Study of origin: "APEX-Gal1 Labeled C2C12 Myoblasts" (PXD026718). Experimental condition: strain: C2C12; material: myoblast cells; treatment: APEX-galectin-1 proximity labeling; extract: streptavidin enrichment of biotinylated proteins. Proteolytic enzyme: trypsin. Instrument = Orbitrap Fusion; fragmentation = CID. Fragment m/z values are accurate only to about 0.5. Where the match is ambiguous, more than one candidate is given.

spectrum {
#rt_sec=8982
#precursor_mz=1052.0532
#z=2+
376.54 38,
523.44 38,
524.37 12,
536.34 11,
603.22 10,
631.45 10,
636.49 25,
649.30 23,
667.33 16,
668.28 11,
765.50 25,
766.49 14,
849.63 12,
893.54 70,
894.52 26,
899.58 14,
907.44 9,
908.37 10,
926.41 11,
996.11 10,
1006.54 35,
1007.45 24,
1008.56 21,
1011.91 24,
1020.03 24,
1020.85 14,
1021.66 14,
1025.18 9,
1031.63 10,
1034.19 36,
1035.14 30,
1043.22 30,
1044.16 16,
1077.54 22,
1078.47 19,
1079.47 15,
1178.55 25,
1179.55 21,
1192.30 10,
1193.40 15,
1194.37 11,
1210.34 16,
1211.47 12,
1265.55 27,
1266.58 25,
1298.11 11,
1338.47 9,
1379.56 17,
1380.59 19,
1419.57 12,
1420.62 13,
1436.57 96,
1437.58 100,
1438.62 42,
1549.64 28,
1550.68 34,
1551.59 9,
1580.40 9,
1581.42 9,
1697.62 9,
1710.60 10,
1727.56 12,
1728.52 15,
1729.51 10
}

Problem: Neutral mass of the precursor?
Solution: M = (m/z − 1.00728) × 2 = 2102.092 Da.

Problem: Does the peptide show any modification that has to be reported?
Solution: Yes. To report: a TMT 6/10/11-plex tag on K17.

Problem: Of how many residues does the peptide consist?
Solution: A total of 17 residues.

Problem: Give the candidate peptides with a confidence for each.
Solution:
* MSSTFIGNSTAIQELFK(tmt) (99%)

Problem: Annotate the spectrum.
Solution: y1+ (376.54) | y2+ (523.44) | y2+ isotope (524.37) | b5-H2O+ (536.34) | y3+ (636.49) | b6-H2O+ (649.30) | b6+ (667.33) | y4+ (765.50) | y4+ isotope (766.49) | y5+ (893.54) | y5+ isotope (894.52) | y14++ (899.58) | b9-H2O+ (907.44) | b9-NH3+ (908.37) | y6+ (1006.54) | y6+ isotope (1007.45) | p-H2O++ (1043.22) | y7+ (1077.54) | y8+ (1178.55) | y8+ isotope (1179.55) | b12-NH3+ (1193.40) | b12-NH3+ isotope (1194.37) | b12+ (1210.34) | b12+ isotope (1211.47) | y9+ (1265.55) | y9+ isotope (1266.58) | b13+ (1338.47) | y10+ (1379.56) | y10+ isotope (1380.59) | y11+ (1436.57) | y11+ isotope (1437.58) | y12+ (1549.64) | y12+ isotope (1550.68) | b16-NH3+ (1710.60)

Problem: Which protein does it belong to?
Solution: Tubulin beta-3 chain (Tubb3, Q9ERD7), residues 363 to 379.

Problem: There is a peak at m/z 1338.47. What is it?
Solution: That peak, m/z 1338.47, is b13+: the first 13 residues (MSSTFIGNSTAIQ), charge 1+.